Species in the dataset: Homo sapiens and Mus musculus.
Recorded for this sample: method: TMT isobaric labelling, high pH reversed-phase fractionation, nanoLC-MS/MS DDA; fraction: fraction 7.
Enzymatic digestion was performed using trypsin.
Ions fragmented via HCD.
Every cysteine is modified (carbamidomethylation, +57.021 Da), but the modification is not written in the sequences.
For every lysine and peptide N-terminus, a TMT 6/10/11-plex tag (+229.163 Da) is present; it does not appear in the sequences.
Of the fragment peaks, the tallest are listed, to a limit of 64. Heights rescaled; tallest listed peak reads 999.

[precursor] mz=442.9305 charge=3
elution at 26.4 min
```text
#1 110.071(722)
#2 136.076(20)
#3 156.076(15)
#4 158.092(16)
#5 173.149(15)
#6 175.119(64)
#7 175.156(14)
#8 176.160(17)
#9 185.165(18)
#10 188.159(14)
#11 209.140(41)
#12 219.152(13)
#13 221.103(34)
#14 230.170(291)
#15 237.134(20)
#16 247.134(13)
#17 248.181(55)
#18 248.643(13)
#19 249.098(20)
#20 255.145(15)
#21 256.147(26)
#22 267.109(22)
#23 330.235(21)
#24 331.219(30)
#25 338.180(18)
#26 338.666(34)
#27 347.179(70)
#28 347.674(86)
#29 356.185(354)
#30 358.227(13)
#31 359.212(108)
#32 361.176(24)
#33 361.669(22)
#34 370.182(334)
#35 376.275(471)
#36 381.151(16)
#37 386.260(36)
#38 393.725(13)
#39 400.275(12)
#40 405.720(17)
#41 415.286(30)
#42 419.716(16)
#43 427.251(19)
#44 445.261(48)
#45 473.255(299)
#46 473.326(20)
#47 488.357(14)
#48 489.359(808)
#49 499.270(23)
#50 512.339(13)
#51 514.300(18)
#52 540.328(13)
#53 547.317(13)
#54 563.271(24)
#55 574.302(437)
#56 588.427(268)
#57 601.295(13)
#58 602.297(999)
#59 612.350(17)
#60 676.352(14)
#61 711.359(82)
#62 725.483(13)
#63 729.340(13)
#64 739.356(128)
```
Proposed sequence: ENEHVLK
ID confidence: almost certain
Also possible: none
Modifications: only the fixed ones
Error: -0.9 ppm
Explained intensity: 80%
Cleavages seen: 6 of 6
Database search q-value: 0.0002
Order not fixed by the main ion series: none
Fragment annotation: 110.071 [H immonium], 209.140 [int(HV-CO)], 230.170 [whole tag], 237.134 [int(HV)], 249.098 [int(EH-H2O)], 267.109 [int(EH)], 331.219 [a1], 359.212 [b1], 361.176 [b4-H2O++], 361.669 [b4-NH3++], 370.182 [b4++], 376.275 [y1], 381.151 [int(NEH)], 419.716 [b5++], 445.261 [a2], 473.255 [b2], 489.359 [y2], 574.302 [a3], 588.427 [y3], 602.297 [b3], 711.359 [a4], 725.483 [y4], 739.356 [b4]